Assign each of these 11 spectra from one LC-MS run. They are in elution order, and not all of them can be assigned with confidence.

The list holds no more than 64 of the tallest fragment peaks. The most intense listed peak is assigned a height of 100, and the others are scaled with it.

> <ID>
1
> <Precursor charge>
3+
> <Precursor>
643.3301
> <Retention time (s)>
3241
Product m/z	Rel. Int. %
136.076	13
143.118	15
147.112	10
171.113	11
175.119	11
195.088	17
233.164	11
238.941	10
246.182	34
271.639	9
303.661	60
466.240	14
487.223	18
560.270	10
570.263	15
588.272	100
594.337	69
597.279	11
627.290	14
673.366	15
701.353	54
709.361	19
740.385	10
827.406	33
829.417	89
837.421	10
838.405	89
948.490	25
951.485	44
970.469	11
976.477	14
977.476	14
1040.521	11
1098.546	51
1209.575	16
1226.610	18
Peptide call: RDTNTLQFIEDYRQK via the M+1 peak
Match confidence: 99%
Alternatives: -
Mods: none
Measured neutral mass: 1926.968 Da (M+1 peak)
Ion assignments:
b5+ 588.27
b7+ 829.42
y6+ 838.41
y4+ 594.34
b6+ 701.35
y8+ 1098.55
y7+ 951.49
a8+ 948.49
y5+ 709.36
y9+ 1226.61
b4+ 487.22
y9-NH3+ 1209.58
b5-H2O+ 570.26
b8+ isotope 977.48
b8+ 976.48
Y immonium 136.08
y1+ 147.11

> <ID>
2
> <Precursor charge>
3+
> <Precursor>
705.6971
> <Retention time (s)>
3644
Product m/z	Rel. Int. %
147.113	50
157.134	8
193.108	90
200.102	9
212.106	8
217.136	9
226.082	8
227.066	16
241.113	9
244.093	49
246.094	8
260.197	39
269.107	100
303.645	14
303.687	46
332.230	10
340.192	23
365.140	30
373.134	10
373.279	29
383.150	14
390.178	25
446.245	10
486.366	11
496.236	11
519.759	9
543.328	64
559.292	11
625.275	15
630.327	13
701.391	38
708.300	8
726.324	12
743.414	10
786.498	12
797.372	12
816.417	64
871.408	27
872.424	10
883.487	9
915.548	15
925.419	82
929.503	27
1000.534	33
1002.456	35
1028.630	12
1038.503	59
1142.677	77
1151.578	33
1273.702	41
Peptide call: DQQ[+0.9840]AIDKAMIALDGTPNKGK
Match confidence: 98%
Alternatives: -
Mods: deamidation on Q3
Measured neutral mass: 2114.069 Da
Ion assignments:
y5+ 543.33
y8+ 816.42
y1+ 147.11
b2+ 244.09
y7+ 701.39
b9+ 1002.46
y10+ 1000.53
b8+ 871.41
y9+ 929.50
b2-NH3+ 227.07
b3+ 373.13
y3+ 332.23
b2-H2O+ 226.08

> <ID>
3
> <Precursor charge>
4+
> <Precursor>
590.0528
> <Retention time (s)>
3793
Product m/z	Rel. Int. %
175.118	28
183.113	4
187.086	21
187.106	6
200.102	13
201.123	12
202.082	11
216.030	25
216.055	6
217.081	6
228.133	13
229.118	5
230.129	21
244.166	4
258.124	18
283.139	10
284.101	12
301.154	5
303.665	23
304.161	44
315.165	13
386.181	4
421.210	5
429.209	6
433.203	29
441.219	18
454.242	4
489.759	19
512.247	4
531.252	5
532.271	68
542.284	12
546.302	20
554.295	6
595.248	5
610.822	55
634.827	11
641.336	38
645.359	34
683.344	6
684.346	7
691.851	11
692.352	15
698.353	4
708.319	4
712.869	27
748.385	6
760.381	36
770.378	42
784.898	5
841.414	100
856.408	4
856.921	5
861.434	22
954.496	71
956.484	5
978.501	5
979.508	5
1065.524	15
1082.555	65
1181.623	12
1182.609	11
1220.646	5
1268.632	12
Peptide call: HKDRQELALEFGATDIVEER via the M+1 peak
Match confidence: 99%
Alternatives: -
Mods: none
Measured neutral mass: 2356.182 Da (M+1 peak)
Ion assignments:
y4+ 532.27
b10++ 610.82
y2+ 304.16
y6+ 760.38
y5+ 645.36
y3+ 433.20
y1+ 175.12
b12++ 712.87
y7+ 861.43
b9++ 546.30
b8++ 489.76
y4-NH3++ 258.12
DI-CO internal 201.12
b11++ 684.35
b13++ 748.39
TD internal 217.08
b10+ 1220.65
DI internal 229.12
y17-H2O++ 979.51
b8+ 978.50
b7++ 454.24
b15++ 856.41

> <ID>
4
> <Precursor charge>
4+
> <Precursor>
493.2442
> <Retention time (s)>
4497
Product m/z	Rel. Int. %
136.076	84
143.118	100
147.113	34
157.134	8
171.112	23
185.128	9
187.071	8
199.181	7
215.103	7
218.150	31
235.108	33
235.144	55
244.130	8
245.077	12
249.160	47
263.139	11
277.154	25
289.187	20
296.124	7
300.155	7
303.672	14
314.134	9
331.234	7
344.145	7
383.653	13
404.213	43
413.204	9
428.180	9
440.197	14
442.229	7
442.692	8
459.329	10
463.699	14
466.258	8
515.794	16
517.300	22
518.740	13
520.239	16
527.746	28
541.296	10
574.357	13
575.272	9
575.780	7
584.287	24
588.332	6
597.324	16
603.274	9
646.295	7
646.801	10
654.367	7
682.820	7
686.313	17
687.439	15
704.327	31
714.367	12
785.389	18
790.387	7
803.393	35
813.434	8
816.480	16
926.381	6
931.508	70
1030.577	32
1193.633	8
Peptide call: unassigned
Measured neutral mass: 1968.948 Da

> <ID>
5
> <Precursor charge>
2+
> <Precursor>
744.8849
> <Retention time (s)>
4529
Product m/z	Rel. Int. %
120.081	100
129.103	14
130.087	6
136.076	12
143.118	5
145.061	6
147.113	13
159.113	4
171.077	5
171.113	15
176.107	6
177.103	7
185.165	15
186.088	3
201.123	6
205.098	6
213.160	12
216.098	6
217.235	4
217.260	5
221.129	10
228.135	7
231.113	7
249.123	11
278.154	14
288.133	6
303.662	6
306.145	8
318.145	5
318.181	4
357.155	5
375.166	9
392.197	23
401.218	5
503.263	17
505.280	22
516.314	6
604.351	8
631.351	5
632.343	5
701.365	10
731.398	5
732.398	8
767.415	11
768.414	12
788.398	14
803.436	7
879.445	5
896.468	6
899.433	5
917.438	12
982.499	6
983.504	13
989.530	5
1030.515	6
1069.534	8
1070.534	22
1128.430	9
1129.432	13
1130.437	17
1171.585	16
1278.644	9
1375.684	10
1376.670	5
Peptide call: IGFTSSQYVLNMK via the M+1 peak
Match confidence: 98%
Alternatives: -
Mods: none
Measured neutral mass: 1487.755 Da (M+1 peak)
Ion assignments:
F immonium 120.08
y3+ 392.20
y9+ isotope 1070.53
y4+ 505.28
b2+ 171.11
y2+ 278.15
y1-H2O+ 129.10
y8+ isotope 983.50
y1+ 147.11
Y immonium 136.08
y6+ isotope 768.41
y6+ 767.42
y3-NH3+ 375.17
y9+ 1069.53
y5+ 604.35
GFT internal 306.15
y8+ 982.50
y1-NH3+ 130.09
GFT-H2O internal 288.13
b4-H2O+ 401.22
a2+ 143.12
b3+ 318.18

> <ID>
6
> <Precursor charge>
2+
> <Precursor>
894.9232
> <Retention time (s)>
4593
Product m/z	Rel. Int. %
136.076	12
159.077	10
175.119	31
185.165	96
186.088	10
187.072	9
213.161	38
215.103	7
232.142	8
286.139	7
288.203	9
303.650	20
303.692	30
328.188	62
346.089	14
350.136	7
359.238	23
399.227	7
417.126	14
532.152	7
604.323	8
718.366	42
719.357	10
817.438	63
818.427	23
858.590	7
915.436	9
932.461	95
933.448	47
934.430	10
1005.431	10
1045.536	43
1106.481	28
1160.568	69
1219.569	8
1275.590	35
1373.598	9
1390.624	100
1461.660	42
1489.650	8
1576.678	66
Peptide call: LVDAN[+0.9840]DDIDVNNMALR
Match confidence: 99%
Alternatives: -
Mods: deamidation on N5
Measured neutral mass: 1787.832 Da
Ion assignments:
y12+ 1390.62
a2+ 185.17
y8+ 932.46
y10+ 1160.57
y14+ 1576.68
y7+ 817.44
b3+ 328.19
y9+ 1045.54
y13+ 1461.66
y6+ 718.37
b2+ 213.16
y11+ 1275.59
y1+ 175.12
y3+ 359.24
DAN[+0.9840]D internal 417.13
N[+0.9840]DD internal 346.09
DA-CO internal 159.08
y12-NH3+ 1373.60
y8-NH3+ 915.44
DA internal 187.07
y2+ 288.20
y5+ 604.32
VD internal 215.10
VDA internal 286.14
b4+ 399.23

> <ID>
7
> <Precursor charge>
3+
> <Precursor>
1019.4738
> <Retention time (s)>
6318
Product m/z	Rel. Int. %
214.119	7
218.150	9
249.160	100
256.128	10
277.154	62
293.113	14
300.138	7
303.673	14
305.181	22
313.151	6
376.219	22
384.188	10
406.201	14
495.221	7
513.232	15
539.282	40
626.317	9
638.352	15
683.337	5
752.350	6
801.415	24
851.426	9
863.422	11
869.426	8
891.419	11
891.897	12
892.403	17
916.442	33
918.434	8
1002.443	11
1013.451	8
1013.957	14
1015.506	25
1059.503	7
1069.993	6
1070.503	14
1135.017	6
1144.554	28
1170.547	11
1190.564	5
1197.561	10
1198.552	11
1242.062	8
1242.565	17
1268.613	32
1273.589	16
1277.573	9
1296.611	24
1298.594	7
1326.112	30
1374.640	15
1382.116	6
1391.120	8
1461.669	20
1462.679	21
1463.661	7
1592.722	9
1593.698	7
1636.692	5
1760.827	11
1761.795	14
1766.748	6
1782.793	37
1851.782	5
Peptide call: no confident match
Measured neutral mass: 3055.400 Da

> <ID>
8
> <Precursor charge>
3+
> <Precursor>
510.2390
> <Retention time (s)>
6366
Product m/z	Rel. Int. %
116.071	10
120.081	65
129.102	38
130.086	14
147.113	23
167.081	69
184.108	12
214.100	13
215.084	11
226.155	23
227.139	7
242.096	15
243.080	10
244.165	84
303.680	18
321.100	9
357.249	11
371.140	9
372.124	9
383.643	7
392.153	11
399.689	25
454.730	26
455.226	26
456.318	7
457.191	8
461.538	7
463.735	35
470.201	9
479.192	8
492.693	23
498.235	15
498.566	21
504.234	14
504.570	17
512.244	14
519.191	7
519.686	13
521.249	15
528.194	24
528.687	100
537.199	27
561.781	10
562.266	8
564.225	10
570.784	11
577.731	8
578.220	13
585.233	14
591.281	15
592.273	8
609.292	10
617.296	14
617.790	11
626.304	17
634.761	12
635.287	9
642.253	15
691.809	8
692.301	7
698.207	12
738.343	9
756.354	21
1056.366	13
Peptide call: QMEVDGIFDVLPK with a calcium ion in place of two protons (+37.947 Da) (unlocalised)
Match confidence: 90%
Alternatives: -
Measured neutral mass: 1527.695 Da
Ion assignments:
y2+ 244.17
F immonium 120.08
y1-H2O+ 129.10
y8++ 463.74
y8-H2O++ 454.73
y8-NH3++ 455.23
y2-H2O+ 226.16
y1+ 147.11
y6+ 756.35
y11-H2O++ 626.30
prec-H2O+++ isotope 504.57
b6-H2O+ 642.25
y5-H2O+ 591.28
b2-H2O+ 242.10
y9++ 521.25
prec-H2O+++ 504.23
b5-H2O+ 585.23
y1-NH3+ 130.09
y9-H2O++ 512.24
b9-NH3+ 1056.37
y10++ 570.78
y3+ 357.25
y10-H2O++ 561.78
y5+ 609.29
b2-NH3+ 243.08
b3-NH3+ 372.12
b3-H2O+ 371.14
y6-H2O+ 738.34
y10-NH3++ 562.27
y4+ 456.32
y2-NH3+ 227.14

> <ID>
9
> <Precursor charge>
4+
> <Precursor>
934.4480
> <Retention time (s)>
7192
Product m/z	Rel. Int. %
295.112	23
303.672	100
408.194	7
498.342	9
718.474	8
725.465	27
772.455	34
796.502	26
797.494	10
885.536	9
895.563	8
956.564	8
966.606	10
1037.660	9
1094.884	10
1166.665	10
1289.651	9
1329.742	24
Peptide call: FM[+15.9949]LPN[+0.9840]AEYLIHQPMGGTGGGTQQSDMAIAAEQLLK
Match confidence: 30%
Alternatives: FM[+15.9949]LPNAEYLIHQPMGGTGGGTQQSDMAIAAEQLLK via the M+1 peak (prob. 5%); FM[+15.9949]LPNAEYLIHQPMGGTGGGTQ[+0.9840]QSDMAIAAEQLLK (prob. 5%); FM[+15.9949]LPNAEYLIHQ[+0.9840]PMGGTGGGTQQSDMAIAAEQLLK (prob. 5%)
Measured neutral mass: 3733.763 Da
Ion assignments for the first candidate:
y7+ 772.46
b2+ 295.11
y12+ 1289.65
y8+ 885.54
y9+ 956.56
b3+ 408.19

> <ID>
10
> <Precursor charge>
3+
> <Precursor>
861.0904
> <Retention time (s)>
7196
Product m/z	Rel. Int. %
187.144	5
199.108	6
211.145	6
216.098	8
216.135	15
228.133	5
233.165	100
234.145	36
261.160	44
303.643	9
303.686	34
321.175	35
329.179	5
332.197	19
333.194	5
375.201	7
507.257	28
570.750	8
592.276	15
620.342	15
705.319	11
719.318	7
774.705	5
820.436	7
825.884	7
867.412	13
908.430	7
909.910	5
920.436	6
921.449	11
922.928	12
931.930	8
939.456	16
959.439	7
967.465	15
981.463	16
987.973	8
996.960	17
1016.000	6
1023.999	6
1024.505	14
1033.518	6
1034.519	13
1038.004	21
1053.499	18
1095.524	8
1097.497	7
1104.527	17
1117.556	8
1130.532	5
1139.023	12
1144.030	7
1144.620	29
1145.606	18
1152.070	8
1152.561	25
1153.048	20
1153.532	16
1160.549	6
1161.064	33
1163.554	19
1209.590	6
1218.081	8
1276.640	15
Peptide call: FLNTLDNIGNAPEPNLTVLWSSK + a calcium ion in place of two protons (+37.947 Da) (site open)
Match confidence: 90%
Alternatives: -
Measured neutral mass: 2580.249 Da
Ion assignments:
a2+ 233.17
b2+ 261.16
y2+ 234.15
y3+ 321.18
y21++ 1161.06
y10+ 1144.62
y4+ 507.26
y21-NH3++ 1152.56
y19++ 1053.50
y18++ 996.96
y17++ 939.46
y5+ 620.34
y2-H2O+ 216.14
y21-H2O++ 1152.07
y18-H2O++ 987.97
y20-NH3++ 1095.52
NT internal 216.10
b3+ 375.20
y15++ 825.88
LN internal 228.13
LNT internal 329.18

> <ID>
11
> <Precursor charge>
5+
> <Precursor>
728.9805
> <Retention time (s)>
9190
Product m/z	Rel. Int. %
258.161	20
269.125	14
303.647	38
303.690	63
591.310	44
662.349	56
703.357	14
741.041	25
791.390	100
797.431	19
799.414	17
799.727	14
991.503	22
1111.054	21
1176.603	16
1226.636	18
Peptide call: AVGEAN[+0.9840]GKKEALEFDLVHELSIVAQSIEASLSER
Match confidence: 55%
Alternatives: -
Measured neutral mass: 3639.866 Da
Ion assignments:
y7+ 791.39
y6+ 662.35
y5+ 591.31
y9+ 991.50
b21-H2O++ 1111.05
b22++ 1176.60

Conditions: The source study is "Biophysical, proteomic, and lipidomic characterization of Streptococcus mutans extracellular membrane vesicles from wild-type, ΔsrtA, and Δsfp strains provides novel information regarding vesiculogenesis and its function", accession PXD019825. The analysed material came from Streptococcus mutans serotype C. Conditions of this sample: material: cytoplasmic membrane; medium: Terleckyj defined medium; genotype: wild type. Proteolysis: trypsin. What were the spectra measured on? Q Exactive HF.